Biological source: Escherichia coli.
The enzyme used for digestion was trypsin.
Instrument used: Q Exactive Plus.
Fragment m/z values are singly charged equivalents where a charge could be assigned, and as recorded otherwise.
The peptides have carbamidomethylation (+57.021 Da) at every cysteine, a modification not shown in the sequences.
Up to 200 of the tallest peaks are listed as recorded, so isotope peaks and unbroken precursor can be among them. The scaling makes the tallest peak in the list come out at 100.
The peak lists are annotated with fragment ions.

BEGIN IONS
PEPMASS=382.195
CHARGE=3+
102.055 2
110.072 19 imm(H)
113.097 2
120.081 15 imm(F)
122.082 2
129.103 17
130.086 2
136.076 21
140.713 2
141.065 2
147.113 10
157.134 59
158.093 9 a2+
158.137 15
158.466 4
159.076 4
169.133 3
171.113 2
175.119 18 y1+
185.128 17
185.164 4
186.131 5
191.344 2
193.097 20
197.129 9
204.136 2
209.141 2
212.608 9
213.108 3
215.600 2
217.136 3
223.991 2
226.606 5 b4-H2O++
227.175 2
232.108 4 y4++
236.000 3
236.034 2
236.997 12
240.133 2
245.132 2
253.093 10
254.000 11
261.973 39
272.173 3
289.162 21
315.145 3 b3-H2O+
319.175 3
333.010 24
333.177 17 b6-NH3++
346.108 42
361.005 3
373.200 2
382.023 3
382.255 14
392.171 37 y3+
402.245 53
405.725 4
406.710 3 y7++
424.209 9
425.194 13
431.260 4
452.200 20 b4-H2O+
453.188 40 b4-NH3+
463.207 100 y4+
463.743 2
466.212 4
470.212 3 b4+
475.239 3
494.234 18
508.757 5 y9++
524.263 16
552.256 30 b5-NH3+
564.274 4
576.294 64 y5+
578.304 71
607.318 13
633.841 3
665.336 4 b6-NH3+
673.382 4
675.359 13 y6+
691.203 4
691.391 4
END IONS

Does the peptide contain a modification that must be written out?
No, none.

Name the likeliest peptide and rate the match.
* QGFHVLAGCR, 0.99

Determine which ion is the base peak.
The signal at m/z 463.207 is annotated y4+: the last 4 residues (AGCR), charge 1+.